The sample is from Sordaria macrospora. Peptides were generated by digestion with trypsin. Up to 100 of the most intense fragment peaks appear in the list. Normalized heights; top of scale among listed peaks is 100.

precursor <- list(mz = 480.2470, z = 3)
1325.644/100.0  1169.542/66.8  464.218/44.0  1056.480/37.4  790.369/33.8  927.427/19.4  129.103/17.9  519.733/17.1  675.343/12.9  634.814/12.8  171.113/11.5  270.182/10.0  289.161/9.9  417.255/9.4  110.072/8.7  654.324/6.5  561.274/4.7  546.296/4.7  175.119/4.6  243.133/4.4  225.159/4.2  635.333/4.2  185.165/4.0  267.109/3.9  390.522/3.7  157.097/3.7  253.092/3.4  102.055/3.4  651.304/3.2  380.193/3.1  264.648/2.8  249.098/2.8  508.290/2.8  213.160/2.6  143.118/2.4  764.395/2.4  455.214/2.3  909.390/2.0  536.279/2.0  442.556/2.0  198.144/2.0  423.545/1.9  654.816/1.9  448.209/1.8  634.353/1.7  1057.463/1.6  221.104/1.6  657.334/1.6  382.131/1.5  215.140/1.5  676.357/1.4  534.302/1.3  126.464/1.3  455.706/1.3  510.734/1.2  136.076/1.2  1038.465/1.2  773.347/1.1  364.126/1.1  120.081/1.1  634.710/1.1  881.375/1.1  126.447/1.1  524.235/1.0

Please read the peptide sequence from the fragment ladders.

The uncharged mass of the precursor at m/z 480.2470 (3+) is 1437.719 Da.

y series, read from the C-terminus, starting from water plus a proton (19.018):
y1 175.119: +156.101 = R
y 289.161: +114.042 = a mass that would fit N, or G + G
y 417.255: +128.094 = K
y 546.296: +129.041 = E
y 675.343: +129.047 = E
y 790.369: +115.026 = D
y 927.427: +137.058 = H
y 1056.480: +129.053 = E
y 1325.644: +269.164 = a gap, left open
End of the y ladder to MH+: 113.08 = L/I

b-ion series, N-terminus onward, starting at 1.007 (a proton):
b2 171.113: +170.106 = a gap that may be A + V, or G + L/I (this step gives no order)
b3 270.182: +99.069 = V
b 764.395: +494.213 = a gap, left open

The complement of y 1325.644 lies 57.02 from b 171.113: G
The complement of y 1056.480 lies 113.07 from b 270.182: L/I

Reading, N- to C-terminus: LGVLEHDEEK<114.042>R (unresolved stretches are given as masses). L = Leu or Ile.

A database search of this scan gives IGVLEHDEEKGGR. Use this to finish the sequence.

- GG: calculated 114.043, observed 114.042
Its calculated mass is 1437.721 Da, and the precursor gives 1437.719.

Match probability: 0.99
What each peak is: 175.119 -> y1, 289.161 -> y3, 417.255 -> y4, 546.296 -> y5, 675.343 -> y6, 790.369 -> y7, 927.427 -> y8, 464.218 -> y8++, 1056.480 -> y9, 1169.542 -> y10, 390.522 -> y10+++, 634.814 -> y11++, 423.545 -> y11+++, 1325.644 -> y12, 442.556 -> y12+++, 171.113 -> b2, 270.182 -> b3, 764.395 -> b7, 264.648 -> y5-H2O++, 657.334 -> y6-H2O, 773.347 -> y7-NH3, 455.214 -> y8-H2O++, 455.706 -> y8-NH3++, 1038.465 -> y9-H2O, 519.733 -> y9-H2O++, 654.324 -> y12-H2O++, 654.816 -> y12-NH3++, 143.118 -> a2, 129.103 -> internal GV-CO, 157.097 -> internal GV, 185.165 -> internal VL-CO, 213.160 -> internal VL, 215.140 -> internal LE-CO, 243.133 -> internal LE, 249.098 -> internal EH-H2O, 253.092 -> internal HD, 267.109 -> internal EH, 380.193 -> internal LEH, 102.055 -> immonium E, 110.072 -> immonium H